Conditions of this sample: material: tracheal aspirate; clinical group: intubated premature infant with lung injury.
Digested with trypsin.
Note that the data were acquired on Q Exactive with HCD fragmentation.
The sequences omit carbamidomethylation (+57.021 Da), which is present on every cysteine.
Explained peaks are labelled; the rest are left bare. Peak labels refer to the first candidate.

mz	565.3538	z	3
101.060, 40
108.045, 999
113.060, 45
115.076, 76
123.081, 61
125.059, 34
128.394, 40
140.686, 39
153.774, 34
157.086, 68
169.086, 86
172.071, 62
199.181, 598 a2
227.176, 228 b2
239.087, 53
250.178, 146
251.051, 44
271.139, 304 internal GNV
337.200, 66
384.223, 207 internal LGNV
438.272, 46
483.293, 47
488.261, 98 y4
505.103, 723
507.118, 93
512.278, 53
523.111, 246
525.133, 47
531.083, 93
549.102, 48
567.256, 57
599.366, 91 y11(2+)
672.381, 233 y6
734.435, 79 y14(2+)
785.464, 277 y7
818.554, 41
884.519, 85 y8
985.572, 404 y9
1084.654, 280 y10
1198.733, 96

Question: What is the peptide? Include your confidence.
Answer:
* LLGNVLVTVLAIHFGK, 99%

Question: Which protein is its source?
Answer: Hemoglobin subunit gamma-2 (HBG2, P69892), residues 106 to 121; number of other genes with the same peptide: 1.

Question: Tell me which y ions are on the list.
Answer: y4, y6, y7, y8, y9, y10, y11 and y14.

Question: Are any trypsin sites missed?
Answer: No, none.

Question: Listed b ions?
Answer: b2.